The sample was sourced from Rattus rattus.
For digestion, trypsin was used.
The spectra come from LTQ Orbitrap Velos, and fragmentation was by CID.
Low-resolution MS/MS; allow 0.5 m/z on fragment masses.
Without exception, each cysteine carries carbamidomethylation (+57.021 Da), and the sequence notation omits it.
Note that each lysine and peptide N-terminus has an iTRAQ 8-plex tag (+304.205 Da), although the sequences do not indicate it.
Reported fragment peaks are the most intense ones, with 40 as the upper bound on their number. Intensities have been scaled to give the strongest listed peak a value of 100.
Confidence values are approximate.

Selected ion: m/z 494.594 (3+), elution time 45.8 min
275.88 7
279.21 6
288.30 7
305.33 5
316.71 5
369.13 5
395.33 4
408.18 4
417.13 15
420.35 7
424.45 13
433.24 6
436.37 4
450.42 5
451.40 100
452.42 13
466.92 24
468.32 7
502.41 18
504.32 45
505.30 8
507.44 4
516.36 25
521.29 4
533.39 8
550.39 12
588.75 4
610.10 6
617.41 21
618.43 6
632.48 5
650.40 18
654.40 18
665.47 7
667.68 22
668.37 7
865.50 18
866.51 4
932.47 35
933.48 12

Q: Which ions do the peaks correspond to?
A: 504.32 is y4; 617.41 is y5; 865.50 is b5; 654.40 is b9^2+; 650.40 is b3; 417.13 is y7^2+ or y3; 424.45 is b5-H2O^2+; 533.39 is b7^2+; 505.30 is y4 isotope; 288.30 is y2; 420.35 is b1; 433.24 is b5^2+; 618.43 is y5 isotope; 632.48 is b3-H2O; 866.51 is b5 isotope; 521.29 is b2

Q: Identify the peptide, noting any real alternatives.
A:
1. DTESQLSELR: confident, 99%

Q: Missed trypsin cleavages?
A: Count: 0.

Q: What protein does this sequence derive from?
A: Golgin subfamily A member 4 (Golga4, Q5U4E6, Rattus norvegicus), residues 1702 to 1711.